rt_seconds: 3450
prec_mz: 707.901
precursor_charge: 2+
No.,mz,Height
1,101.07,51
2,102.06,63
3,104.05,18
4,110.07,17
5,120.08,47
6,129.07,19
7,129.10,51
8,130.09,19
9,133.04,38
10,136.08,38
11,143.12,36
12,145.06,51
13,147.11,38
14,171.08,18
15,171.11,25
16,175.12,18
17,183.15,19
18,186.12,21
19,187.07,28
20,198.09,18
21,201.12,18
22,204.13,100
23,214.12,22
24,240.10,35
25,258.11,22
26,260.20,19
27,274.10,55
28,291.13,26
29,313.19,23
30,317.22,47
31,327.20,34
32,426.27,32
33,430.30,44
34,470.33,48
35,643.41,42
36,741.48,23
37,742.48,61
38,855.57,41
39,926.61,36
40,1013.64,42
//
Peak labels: 147.11 y1, 204.13 y2, 317.22 y3, 430.30 y4, 643.41 y6, 742.48 y7, 855.57 y8, 926.61 y9, 1013.64 y10, 145.06 b2, 274.10 b3, 129.10 y1-H2O, 130.09 y1-NH3, 186.12 y2-H2O, 143.12 internal IG-CO, 171.11 internal IG, 187.07 internal GE, 214.12 internal VN, 240.10 internal EQ-H2O, 258.11 internal EQ, 313.19 internal VNV, 327.20 internal LVN, 426.27 internal LVNV, 101.07 immonium Q, 102.06 immonium E
Putative peptide: SGEQSALVNVLIGK (confidence 99%)
Mods: none
Elemental formula: C61H107N17O21
Share of listed intensity explained: 73%
Bonds covered: 11 of 13
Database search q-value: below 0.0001
Neutral mass: 1413.787 Da
Stretches of unproven order: S1-G2, N9-V10

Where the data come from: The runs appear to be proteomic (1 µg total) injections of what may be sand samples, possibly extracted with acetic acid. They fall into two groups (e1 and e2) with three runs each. enzyme=trypsin. Which fragmentation method? HCD.